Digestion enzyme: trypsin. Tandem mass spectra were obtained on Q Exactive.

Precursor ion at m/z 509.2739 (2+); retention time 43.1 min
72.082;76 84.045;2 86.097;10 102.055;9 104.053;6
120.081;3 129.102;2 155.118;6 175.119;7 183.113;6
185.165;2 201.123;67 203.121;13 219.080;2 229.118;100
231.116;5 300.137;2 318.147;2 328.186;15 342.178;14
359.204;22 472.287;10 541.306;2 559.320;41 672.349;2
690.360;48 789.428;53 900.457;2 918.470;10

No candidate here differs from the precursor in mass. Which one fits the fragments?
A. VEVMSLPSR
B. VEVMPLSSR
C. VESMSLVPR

Choose A, VEVMSLPSR. Matching the b and y ions to the spectrum gives 9 for A, 7 for B and 4 for C.

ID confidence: secure, 99%
Peak assignments: y1 (175.119), y3 (359.204), y4 (472.287), y5 (559.320), y6 (690.360), y7 (789.428), y8 (918.470), b2 (229.118), b3 (328.186), y3-NH3 (342.178), y5-H2O (541.306), y6-H2O (672.349), y8-H2O (900.457), a2 (201.123), internal VM-CO (203.121), internal MS (219.080), internal VM (231.116), internal VMS-H2O (300.137), internal VMS (318.147), imm. V (72.082), imm. E-H2O (84.045), imm. L/I (86.097), imm. E (102.055), imm. M (104.053)